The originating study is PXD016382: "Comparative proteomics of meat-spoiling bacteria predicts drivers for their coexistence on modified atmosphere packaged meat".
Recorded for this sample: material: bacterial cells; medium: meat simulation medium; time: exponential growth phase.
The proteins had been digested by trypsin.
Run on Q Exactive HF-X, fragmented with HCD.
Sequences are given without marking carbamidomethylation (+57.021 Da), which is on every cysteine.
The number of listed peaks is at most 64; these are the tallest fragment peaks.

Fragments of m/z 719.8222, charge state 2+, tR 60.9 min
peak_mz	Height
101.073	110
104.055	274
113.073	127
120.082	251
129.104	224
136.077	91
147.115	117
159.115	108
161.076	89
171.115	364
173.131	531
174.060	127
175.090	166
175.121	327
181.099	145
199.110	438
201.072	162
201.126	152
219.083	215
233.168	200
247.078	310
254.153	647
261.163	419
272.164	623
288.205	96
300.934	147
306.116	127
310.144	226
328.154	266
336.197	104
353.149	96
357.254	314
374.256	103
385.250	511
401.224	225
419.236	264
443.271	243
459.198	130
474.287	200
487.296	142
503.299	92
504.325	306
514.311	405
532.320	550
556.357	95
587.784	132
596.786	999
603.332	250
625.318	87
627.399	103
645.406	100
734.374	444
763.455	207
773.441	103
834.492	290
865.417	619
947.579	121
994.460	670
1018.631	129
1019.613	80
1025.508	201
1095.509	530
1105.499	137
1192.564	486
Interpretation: MDPTEMMEWIR
Estimated probability: 99%
PTMs: none
Share of listed intensity explained: 37%
Protein: Pitrilysin family protein (RAK27_06500, A0AAW9K7N5)
Location: 208-218
Species: Carnobacterium maltaromaticum
Observed mass: 1437.630 Da
Identified fragments: 104.06 -> M immonium | 175.12 -> y1+ | 219.08 -> a2+ | 247.08 -> b2+ | 288.21 -> y2+ | 310.14 -> int. PTE-H2O | 328.15 -> int. PTE | 459.20 -> int. PTEM | 474.29 -> y3+ | 587.78 -> y9-H2O++ | 596.79 -> y9++ | 603.33 -> y4+ | 734.37 -> y5+ | 865.42 -> y6+ | 994.46 -> y7+ | 1095.51 -> y8+ | 1192.56 -> y9+